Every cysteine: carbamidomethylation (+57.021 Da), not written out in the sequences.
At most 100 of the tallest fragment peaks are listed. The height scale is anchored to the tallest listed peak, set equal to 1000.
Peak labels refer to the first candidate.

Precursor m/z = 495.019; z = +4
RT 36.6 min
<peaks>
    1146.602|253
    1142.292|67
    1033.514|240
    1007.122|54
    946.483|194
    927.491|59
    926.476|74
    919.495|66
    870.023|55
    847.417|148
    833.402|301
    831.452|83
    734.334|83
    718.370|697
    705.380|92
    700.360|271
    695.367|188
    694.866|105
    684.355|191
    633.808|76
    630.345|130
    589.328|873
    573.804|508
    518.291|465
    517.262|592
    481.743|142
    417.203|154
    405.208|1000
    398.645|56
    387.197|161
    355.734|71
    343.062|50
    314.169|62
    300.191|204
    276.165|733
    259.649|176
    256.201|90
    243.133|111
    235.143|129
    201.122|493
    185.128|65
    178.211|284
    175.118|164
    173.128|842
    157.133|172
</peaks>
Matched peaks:
  175.118 y1
  276.165 y2
  405.208 y3
  518.291 y4
  259.649 y4++
  589.328 y5
  718.370 y6
  831.452 y7
  201.122 b2
  300.191 b3
  481.743 b9++
  1033.514 b10
  517.262 b10++
  1146.602 b11
  573.804 b11++
  630.345 b12++
  694.866 b13++
  387.197 y3-H2O
  700.360 y6-H2O
  173.128 a2
  157.133 internal AL-CO
  185.128 internal AL
  243.133 internal IE
  314.169 internal IEA
Rank 1: TVVYPHHGAALIEAIETR
Assignment confidence: 99%
PTMs: none | Monoisotopic mass: 1976.0480 Da | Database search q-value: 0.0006 | Protein: RNA polymerase-binding transcription factor CarD (carD, A0R561) | Organism: Mycolicibacterium smegmatis | Peptide ends: one end was not made by the enzyme

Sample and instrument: Organism of origin: Mycolicibacterium smegmatis. FLAG pull-downs were used to find interaction partners of the essential transcription factor CarD and of ApeB in Mycobacterium smegmatis. Eluates from CarD-FLAG, ApeB-FLAG and untagged wild-type strains were analysed at exponential and stationary growth phase, one run each. Sample details: material: cells; genotype: CarD-FLAG; treatment: anhydrotetracycline induction; dose: 1 ng/mL anhydrotetracycline; time: exponential phase (6 h); medium: Middlebrook 7H9 with 0.2% glycerol and 0.05% Tween 80; extract: anti-FLAG immunoprecipitation eluate. The sample was digested using trypsin. Instrument: Orbitrap Fusion Lumos, HCD.